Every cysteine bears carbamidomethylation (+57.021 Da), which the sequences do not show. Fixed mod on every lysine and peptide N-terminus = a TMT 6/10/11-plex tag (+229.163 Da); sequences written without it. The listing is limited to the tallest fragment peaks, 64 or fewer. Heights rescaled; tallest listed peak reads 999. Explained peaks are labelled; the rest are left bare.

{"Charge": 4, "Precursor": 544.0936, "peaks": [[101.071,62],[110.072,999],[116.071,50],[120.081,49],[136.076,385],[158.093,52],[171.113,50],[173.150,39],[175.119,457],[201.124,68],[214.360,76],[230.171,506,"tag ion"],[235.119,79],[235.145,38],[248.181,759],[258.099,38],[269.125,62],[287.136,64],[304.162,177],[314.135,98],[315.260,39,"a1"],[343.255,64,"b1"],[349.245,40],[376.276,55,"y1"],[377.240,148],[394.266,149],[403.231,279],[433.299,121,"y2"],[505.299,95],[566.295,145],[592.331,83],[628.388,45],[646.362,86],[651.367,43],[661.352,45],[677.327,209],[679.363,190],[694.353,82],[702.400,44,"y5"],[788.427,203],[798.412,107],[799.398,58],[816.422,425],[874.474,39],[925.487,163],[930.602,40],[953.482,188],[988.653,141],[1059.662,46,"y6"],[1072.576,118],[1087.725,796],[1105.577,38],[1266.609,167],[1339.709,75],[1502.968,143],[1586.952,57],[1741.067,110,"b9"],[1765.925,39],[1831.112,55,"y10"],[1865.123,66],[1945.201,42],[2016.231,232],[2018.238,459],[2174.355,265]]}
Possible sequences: {"IWKVEKGPDGK": "90%"}
Modified residues: only the fixed ones; Molecular formula: C90[13C]16H173N19[15N]4O24; Monoisotopic mass: 2172.3442 Da; Precursor mass error: +0.5 ppm; Cleavages seen: 5 of 10; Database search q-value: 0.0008; From protein: Chromatin assembly factor 1 subunit B (CHAF1B, Q13112); Location: 43-53; Taxon: Homo sapiens; Residues whose order the peaks leave open: W2-E5, G7-D9

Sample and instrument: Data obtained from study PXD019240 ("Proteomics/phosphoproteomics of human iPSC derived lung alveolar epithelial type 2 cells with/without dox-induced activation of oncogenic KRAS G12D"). The material is from Homo sapiens. Protease used: trypsin. Spectrometer: Q Exactive HF-X. Fragments with a clear isotope pattern were recalculated as singly charged ions.